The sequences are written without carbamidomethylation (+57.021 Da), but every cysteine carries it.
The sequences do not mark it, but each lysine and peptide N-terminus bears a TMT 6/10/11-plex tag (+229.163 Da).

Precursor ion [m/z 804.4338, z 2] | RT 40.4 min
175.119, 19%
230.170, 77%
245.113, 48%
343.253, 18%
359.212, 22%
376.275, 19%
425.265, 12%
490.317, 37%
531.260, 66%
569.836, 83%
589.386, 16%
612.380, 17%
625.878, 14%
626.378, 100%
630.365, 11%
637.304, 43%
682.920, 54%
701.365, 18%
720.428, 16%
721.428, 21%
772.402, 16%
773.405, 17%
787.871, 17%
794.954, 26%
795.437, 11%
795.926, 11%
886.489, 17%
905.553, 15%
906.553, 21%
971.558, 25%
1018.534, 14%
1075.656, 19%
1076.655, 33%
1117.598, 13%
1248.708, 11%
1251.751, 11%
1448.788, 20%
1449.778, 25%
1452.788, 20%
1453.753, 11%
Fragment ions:
* 175.119 = y1
* 230.170 = intact tag
* 343.253 = b1
* 630.365 = b4
* 637.304 = y5
* 795.926 = precursor-NH3++
* 971.558 = b7
Best hit: LTGELLDAYNNR (90%)
PTMs: only the fixed ones; Elemental formula: C67[13C]4H115N18[15N]O23; Monoisotopic mass: 1606.8518 Da; Matched intensity: 19%; Bond coverage: 4 of 11; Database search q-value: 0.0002; Protein match: Small ribosomal subunit protein uS7 (rpsG, A0A6P1ZH07); Position in protein: 120-131; Protein's organism: Oceanidesulfovibrio marinus; Observed mass: 1606.853 Da
Probably mixed in: EGDGIAIMVGGK (2+), giving y1 376.275, y3 490.317, b3 531.260, y4 589.386, b5 701.365, y5 720.428, b6 772.402

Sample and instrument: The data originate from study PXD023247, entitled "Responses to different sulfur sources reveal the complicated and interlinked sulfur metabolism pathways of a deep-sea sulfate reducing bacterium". Sample: Oceanidesulfovibrio marinus. Sample conditions: run type: fraction series; strain: CS1; material: cells. The proteins were cleaved with trypsin. Recorded with HCD fragmentation (instrument: Q Exactive Plus).